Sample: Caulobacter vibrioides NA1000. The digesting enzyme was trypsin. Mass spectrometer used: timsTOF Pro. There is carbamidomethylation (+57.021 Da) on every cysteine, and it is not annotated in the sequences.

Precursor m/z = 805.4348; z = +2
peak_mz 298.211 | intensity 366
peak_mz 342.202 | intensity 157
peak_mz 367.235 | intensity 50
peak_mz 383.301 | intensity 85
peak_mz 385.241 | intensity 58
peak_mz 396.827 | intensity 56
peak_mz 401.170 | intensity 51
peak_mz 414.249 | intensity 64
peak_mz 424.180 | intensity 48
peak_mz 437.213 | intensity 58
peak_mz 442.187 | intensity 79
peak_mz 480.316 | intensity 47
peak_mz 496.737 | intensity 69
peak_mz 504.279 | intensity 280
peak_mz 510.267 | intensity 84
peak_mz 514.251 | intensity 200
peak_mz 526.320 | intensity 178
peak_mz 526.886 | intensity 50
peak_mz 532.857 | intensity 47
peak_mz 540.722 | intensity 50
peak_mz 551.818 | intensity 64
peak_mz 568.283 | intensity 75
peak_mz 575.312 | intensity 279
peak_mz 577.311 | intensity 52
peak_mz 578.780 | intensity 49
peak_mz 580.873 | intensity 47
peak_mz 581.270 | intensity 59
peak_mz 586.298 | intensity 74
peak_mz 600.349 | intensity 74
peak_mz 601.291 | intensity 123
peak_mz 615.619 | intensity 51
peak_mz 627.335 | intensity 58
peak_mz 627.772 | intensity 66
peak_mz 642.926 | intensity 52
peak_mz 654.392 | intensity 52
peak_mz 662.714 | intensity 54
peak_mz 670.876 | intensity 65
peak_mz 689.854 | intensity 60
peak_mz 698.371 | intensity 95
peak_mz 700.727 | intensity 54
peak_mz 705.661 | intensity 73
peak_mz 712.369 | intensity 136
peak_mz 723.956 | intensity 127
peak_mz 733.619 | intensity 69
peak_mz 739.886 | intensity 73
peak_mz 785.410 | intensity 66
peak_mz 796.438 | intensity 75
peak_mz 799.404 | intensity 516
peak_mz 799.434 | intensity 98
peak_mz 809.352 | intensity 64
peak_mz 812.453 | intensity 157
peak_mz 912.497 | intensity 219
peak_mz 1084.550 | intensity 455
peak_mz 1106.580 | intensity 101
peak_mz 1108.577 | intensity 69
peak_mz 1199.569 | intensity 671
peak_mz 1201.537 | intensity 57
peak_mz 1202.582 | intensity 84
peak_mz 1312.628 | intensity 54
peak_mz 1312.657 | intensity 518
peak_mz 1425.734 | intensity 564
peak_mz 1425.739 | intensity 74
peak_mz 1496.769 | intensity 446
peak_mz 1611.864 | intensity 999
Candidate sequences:
- IALIDGDISHATLDR (high)
Chemical formula: C69H116N20O24
Theoretical neutral mass: 1608.8471 Da
Error: +4.9 ppm
Backbone bonds with an ion: 10 of 14
Protein: Flagellar assembly protein FliX (fliX, O32348)
Protein's organism: Caulobacter vibrioides
Observed mass: 1608.855 Da
Ions assigned:
ion	m/z
y11	1199.569
y13	1425.734
y12	1312.657
y7	799.404
y10	1084.550
y14	1496.769
b3	298.211
y4	504.279
y5	575.312
y8	912.497
b5	526.320
internal LID	342.202
y6	712.369
b11	1106.580
b7	698.371
prec-H2O 2+	796.438
y14-H2O 2+	739.886
internal IDGD	401.170